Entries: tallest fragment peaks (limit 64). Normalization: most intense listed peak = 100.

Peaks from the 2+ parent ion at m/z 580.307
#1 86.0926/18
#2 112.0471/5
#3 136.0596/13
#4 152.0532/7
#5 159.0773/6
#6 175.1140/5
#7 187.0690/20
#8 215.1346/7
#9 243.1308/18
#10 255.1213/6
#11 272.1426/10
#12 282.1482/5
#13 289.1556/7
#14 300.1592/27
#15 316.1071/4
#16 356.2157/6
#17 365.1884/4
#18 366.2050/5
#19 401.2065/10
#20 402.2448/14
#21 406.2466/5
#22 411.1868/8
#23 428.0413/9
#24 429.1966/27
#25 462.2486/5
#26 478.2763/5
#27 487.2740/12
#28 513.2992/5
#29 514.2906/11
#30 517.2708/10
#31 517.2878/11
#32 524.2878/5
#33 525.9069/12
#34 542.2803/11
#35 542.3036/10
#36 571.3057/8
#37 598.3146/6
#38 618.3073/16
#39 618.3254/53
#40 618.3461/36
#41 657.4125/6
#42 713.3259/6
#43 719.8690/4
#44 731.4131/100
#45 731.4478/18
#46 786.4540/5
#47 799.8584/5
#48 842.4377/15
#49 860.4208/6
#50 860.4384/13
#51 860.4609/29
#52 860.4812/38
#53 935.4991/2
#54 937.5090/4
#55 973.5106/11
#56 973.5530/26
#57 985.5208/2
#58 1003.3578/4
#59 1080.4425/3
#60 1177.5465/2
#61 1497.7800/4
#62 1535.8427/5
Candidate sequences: {"GELEITDINR": 0.99}
Formula: C48H82N14O19
Theoretical neutral mass: 1158.5881 Da
Bond coverage: 6 of 9
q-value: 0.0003
Source protein: Glucose-1-phosphate thymidylyltransferase 1 (rfbA, P37744)
Location: 196-205
Taxon: Escherichia coli
Measured neutral mass: 1158.599 Da
Order not fixed by the main ion series: G1-E2, I8-R10
Peak assignments: 159.08 -> a2, 187.07 -> b2, 243.13 -> internal-EL, 282.15 -> b3-H2O, 300.16 -> b3, 356.22 -> internal-LEI, 366.21 -> y6 2+, 402.24 -> y3, 411.19 -> b4-H2O, 429.20 -> b4, 487.27 -> y8 2+, 517.27 -> y4, 542.28 -> b5, 571.31 -> prec-H2O 2+, 618.33 -> y5, 731.41 -> y6, 842.44 -> y7-H2O, 860.44 -> y7

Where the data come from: Sample: Escherichia coli. Experimental condition: extract: phosphopeptide enrichment. The peptides result from digestion with trypsin. The mass spectrometer was TripleTOF 5600.